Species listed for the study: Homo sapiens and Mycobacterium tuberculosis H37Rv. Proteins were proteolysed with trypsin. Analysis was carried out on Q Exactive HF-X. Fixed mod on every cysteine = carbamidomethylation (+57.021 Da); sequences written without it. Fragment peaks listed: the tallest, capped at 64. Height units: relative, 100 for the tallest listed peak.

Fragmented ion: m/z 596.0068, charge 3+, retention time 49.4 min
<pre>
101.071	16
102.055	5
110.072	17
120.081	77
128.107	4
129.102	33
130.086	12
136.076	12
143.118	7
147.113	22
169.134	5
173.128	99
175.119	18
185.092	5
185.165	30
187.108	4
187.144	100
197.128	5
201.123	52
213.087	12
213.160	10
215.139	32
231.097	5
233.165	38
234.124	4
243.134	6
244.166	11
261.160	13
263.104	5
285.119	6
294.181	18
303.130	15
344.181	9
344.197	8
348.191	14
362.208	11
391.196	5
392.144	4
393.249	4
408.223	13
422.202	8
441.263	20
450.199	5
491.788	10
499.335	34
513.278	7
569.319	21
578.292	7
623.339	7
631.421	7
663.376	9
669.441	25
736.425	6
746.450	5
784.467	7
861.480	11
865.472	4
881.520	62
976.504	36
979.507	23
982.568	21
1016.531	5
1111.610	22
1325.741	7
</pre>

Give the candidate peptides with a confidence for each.
TVFITIETPDGIPVKR (99%)

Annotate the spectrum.
ion	m/z
imm E	102.055
imm F	120.081
internal PV-CO	169.134
a2	173.128
y1	175.119
internal PD-CO	185.092
internal IT-CO	187.144
internal PV	197.128
b2	201.123
internal PD	213.087
internal IT	215.139
internal ET	231.097
internal FI-CO	233.165
internal IE	243.134
internal FI	261.160
internal TIE	344.181
internal FIT-H2O	344.197
b3	348.191
internal FIT	362.208
y8^2	441.263
y9^2	491.788
y4	499.335
y12^2	663.376
y6	669.441
y7	784.467
y8	881.520
y9	982.568
y10	1111.610
y12	1325.741

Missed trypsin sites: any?
Missed sites: 1, after K15.